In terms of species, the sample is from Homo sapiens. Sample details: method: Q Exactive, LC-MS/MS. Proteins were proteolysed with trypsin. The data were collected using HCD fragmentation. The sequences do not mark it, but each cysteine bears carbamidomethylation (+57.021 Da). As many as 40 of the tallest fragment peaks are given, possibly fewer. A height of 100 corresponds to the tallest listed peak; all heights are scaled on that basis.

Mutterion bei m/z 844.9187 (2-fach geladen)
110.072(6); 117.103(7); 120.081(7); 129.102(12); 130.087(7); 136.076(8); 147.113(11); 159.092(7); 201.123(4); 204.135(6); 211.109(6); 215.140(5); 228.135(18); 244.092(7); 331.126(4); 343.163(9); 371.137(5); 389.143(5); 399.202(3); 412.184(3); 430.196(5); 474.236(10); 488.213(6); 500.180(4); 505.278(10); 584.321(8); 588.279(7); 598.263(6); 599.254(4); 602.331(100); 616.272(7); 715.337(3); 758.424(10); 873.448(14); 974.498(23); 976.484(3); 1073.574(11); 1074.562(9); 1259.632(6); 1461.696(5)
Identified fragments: 147.11 -> y1+, 204.14 -> y2+, 505.28 -> y5+, 602.33 -> y6+, 758.42 -> y8+, 873.45 -> y9+, 974.50 -> y10+, 1073.57 -> y11+, 1259.63 -> y12+, 1461.70 -> y14+, 228.14 -> b2+, 343.16 -> b3+, 430.20 -> b4+, 616.27 -> b5+, 715.34 -> b6+, 129.10 -> y1-H2O+, 130.09 -> y1-NH3+, 211.11 -> b2-NH3+, 412.18 -> b4-H2O+, 598.26 -> b5-H2O+, 599.25 -> b5-NH3+, 588.28 -> a5+, 201.12 -> VT internal, 244.09 -> QD internal, 331.13 -> QDS internal, 371.14 -> DSW-H2O internal, 389.14 -> DSW internal, 399.20 -> PPGF internal, 474.24 -> SWVT internal, 488.21 -> DSWV internal, 120.08 -> immonium F, 159.09 -> immonium W
Plausible peptides:
1) VQDSWVTN[Deamidated]GVPPGFGK (confidence 0.99)
Molecular formula: C77H113N19O24 | Mass error: +1.3 ppm | Backbone bonds with an ion: 11 of 15 | Organism: Homo sapiens | Residues whose order the peaks leave open: V1-Q2, G9-V10, P12-F14